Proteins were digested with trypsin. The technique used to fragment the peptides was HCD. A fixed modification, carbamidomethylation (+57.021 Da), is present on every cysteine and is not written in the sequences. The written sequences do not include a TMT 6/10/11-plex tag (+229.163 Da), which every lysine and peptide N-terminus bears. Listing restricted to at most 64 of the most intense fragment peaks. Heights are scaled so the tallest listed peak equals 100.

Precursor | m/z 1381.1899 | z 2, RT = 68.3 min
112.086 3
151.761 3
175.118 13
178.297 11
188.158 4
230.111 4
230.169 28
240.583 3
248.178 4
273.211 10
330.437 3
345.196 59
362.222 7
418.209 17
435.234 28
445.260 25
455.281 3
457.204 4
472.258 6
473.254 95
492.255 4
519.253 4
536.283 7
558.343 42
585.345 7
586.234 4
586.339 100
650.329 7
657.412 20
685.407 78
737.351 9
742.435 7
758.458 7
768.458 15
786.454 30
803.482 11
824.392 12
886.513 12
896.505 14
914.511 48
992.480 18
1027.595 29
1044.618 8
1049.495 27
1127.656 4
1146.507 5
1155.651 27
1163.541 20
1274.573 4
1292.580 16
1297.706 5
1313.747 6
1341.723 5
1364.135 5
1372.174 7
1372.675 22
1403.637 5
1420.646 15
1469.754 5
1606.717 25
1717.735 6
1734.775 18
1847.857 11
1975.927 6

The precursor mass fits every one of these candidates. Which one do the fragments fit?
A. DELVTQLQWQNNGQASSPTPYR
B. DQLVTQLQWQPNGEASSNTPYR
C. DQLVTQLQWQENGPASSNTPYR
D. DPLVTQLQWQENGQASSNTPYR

C. The b and y ions that match come to 4 for A, 21 for B, 24 for C and 7 for D.

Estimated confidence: confident, 99%
Fragment assignments: 112.086 = imm. R-NH3, 175.118 = y1, 230.111 = int TQ, 230.169 = tag ion, 345.196 = b1, 418.209 = y3-NH3, 435.234 = y3, 445.260 = a2, 457.204 = int PASSN, 473.254 = b2, 519.253 = y4-NH3, 536.283 = y4, 558.343 = a3, 586.339 = b3, 650.329 = y5, 657.412 = a4, 685.407 = b4, 737.351 = y6, 758.458 = a5, 786.454 = b5, 824.392 = y7, 886.513 = a6, 896.505 = b6-H2O, 914.511 = b6, 992.480 = y9, 1027.595 = b7, 1049.495 = y10, 1127.656 = a8, 1146.507 = y11-NH3, 1155.651 = b8, 1163.541 = y11, 1274.573 = y12-H2O, 1292.580 = y12, 1341.723 = b9, 1372.174 = precursor-H2O++, 1372.675 = precursor-NH3++, 1420.646 = y13, 1606.717 = y14, 1717.735 = y15-NH3, 1734.775 = y15, 1847.857 = y16, 1975.927 = y17